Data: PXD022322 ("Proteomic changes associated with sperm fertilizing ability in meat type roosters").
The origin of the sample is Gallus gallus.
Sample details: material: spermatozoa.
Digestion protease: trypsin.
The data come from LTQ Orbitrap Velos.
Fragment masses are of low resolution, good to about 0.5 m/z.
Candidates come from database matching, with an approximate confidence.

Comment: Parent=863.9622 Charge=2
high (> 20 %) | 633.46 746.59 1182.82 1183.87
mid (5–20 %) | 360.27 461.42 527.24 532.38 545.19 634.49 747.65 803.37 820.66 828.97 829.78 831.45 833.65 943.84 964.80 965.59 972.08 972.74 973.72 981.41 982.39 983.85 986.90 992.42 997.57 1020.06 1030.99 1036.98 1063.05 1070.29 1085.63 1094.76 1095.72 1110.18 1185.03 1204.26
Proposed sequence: DEDGQPLLLLTASNLK, probability 99%
Modifications: none
Formula: C75H127N19O27
Monoisotopic mass: 1725.9149 Da
Precursor mass error: -2.9 ppm
Explained intensity: 59%
Source protein: Outer dynein arm docking complex subunit 2 (ARMC4, A0A8V0XG65)
Location: 128-143
Taxon: Gallus gallus
Assigned peaks: y11 at 1182.82, y11 iso1 at 1183.87, y7 at 746.59, y6 at 633.46, b5 at 545.19, b10 at 1094.76, y9 at 972.74, b5-H2O at 527.24, y4 at 461.42, b10 iso1 at 1095.72, y5 at 532.38, y7 iso1 at 747.65, b3 at 360.27, y6 iso1 at 634.49